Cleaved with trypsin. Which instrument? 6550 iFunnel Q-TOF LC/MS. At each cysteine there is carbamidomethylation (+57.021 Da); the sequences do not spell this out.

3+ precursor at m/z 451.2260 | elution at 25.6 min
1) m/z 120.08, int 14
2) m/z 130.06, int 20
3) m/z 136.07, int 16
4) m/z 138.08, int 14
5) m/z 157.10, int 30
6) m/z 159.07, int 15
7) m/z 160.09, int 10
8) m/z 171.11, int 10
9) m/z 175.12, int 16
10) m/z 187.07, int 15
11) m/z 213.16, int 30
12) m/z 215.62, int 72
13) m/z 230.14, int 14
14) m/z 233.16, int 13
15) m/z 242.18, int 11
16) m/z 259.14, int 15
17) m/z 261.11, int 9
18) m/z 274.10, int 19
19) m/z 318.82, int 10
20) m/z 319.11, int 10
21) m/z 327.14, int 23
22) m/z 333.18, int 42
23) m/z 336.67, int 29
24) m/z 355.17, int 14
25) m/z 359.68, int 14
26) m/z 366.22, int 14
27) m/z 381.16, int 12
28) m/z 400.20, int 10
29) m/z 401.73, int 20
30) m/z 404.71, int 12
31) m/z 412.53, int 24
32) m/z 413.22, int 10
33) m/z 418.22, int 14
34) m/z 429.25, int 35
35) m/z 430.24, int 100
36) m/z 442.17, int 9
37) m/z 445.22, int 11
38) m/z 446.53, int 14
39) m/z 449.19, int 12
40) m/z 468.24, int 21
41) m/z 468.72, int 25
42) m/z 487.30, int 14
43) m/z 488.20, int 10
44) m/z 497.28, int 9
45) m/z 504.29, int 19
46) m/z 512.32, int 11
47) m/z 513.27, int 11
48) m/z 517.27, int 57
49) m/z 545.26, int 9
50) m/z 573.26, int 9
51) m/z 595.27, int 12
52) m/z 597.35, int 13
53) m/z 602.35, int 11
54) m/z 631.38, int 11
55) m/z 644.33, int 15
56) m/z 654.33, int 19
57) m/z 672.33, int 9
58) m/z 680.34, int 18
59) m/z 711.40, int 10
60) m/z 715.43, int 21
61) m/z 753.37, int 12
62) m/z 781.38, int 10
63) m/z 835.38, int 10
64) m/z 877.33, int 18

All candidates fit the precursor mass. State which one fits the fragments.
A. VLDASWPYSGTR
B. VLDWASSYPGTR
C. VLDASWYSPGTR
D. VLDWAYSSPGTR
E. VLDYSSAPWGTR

C fits best. Compare the matched b and y ions: 5 for A, 7 for B, 9 for C, 7 for D and 3 for E.

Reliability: very high
Matched peaks:
175.12: y1
333.18: y3
430.24: y4
215.62: y4^2
517.27: y5
259.14: y5^2
680.34: y6
213.16: b2
672.33: b6
835.38: b7
413.22: y4-NH3
468.24: b5-H2O
654.33: b6-H2O
644.33: a6
445.22: p-H2O^3
274.10: internal DAS
136.07: imm Y